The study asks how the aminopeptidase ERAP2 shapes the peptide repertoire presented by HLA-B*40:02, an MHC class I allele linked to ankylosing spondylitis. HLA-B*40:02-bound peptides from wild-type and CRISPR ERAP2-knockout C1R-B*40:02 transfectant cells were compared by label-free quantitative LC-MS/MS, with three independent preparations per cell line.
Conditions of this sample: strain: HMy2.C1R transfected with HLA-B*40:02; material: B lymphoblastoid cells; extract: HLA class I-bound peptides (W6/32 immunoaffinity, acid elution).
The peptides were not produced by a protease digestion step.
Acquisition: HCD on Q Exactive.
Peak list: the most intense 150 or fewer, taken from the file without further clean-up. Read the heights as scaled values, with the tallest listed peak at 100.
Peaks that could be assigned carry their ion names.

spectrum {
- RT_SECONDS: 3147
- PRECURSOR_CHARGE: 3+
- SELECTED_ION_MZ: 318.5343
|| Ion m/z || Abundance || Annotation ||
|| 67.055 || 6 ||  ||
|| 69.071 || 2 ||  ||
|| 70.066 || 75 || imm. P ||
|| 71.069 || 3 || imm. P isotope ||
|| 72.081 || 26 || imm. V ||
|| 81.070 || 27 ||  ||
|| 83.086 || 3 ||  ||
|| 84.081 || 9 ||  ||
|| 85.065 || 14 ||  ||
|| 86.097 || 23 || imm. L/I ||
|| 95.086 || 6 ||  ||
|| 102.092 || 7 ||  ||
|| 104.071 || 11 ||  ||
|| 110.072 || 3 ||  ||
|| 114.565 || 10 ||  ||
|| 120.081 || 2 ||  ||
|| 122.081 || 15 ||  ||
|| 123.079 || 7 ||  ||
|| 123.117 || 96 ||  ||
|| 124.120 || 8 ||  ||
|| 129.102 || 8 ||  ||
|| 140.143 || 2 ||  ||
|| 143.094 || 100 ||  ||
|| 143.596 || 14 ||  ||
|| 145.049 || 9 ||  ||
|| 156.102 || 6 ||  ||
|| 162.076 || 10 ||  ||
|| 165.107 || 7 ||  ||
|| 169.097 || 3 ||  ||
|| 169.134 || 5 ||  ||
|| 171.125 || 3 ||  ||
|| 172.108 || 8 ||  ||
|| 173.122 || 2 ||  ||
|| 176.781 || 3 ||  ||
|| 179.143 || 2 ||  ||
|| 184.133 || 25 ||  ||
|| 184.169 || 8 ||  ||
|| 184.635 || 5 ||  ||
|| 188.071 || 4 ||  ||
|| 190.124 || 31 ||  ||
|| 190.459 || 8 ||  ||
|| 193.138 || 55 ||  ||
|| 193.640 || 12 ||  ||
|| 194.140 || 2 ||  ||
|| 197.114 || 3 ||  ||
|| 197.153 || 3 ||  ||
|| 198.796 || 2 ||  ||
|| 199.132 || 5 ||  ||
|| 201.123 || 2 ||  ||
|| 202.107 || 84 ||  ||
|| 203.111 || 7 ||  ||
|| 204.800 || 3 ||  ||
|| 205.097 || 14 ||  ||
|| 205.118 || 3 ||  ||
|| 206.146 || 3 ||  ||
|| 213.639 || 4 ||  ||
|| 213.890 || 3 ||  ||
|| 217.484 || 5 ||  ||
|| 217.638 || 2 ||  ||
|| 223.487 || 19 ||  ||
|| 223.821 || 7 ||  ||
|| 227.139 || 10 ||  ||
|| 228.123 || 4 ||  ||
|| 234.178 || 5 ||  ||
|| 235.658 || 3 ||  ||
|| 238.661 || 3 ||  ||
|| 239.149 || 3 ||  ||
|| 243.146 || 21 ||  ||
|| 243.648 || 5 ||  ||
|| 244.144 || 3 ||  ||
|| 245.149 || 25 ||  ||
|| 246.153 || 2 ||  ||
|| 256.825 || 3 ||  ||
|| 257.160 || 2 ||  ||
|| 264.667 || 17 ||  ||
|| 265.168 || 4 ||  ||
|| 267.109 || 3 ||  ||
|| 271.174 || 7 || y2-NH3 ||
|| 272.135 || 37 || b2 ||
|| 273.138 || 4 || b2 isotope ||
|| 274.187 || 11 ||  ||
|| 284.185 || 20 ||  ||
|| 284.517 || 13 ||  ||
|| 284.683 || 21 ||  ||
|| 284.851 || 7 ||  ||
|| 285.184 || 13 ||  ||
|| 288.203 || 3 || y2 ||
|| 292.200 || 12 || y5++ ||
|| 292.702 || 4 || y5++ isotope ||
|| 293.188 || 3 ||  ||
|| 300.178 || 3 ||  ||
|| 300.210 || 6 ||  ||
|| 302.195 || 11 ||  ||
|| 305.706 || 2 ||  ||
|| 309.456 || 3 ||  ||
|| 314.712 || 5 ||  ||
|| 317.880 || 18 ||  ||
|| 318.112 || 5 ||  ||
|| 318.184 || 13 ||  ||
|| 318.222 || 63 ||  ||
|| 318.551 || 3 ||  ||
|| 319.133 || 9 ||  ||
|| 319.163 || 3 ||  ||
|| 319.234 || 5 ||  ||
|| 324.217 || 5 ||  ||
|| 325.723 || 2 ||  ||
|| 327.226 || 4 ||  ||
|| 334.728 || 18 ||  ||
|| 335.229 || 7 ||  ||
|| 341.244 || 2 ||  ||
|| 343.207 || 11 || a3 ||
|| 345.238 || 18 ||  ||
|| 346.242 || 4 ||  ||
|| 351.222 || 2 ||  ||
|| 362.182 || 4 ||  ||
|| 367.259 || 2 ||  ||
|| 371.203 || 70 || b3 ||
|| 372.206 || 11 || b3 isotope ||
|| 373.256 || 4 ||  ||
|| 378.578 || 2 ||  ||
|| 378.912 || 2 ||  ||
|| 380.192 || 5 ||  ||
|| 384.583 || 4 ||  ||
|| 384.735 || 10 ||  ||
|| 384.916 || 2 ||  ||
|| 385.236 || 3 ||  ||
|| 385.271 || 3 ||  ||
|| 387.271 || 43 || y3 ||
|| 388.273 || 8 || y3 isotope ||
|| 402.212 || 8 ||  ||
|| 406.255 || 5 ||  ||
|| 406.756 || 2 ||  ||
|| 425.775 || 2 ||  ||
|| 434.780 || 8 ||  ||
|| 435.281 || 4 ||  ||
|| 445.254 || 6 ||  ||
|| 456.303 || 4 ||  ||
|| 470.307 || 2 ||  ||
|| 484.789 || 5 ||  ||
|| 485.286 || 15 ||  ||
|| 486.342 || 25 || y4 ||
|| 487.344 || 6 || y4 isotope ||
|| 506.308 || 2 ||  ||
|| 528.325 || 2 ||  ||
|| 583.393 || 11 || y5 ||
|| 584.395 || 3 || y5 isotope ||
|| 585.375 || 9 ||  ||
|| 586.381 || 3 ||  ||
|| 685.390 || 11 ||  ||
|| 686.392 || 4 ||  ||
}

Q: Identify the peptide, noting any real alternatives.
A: RDVPVVRL
Confidence: confident, 98%

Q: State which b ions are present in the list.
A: b2 and b3.

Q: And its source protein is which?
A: Exostosin-2 (EXT2, Q93063), residues 64 to 71.